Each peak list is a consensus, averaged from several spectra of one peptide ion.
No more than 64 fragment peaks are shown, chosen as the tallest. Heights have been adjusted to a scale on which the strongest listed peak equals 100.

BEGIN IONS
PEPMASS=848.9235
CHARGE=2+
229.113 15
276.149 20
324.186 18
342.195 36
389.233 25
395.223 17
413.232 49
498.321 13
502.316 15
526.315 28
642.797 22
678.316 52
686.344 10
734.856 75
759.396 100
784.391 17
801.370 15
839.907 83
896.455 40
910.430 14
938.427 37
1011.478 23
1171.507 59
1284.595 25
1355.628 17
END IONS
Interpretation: EVLALC(cam)DHPC(cam)LLEK
Certainty: very strong
Formula: C73H121N19O23S2; Monoisotopic mass: 1695.8324 Da; Order taken from the database: P9-C10, E13-K14
Ion assignments:
229.113	b2
276.149	y2
324.186	b3-H2O
342.195	b3
389.233	y3
395.223	b4-H2O
413.232	b4
498.321	a5
502.316	y4
526.315	b5
642.797	y10²⁺
678.316	y11²⁺
686.344	b6
734.856	y12²⁺
759.396	y6
784.391	y13²⁺
801.370	b7
839.907	p-H2O²⁺
896.455	y7
910.430	a8
938.427	b8
1011.478	y8
1171.507	y9
1284.595	y10
1355.628	y11

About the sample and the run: The analysed material came from Zea mays. Fragmentation technique: CID.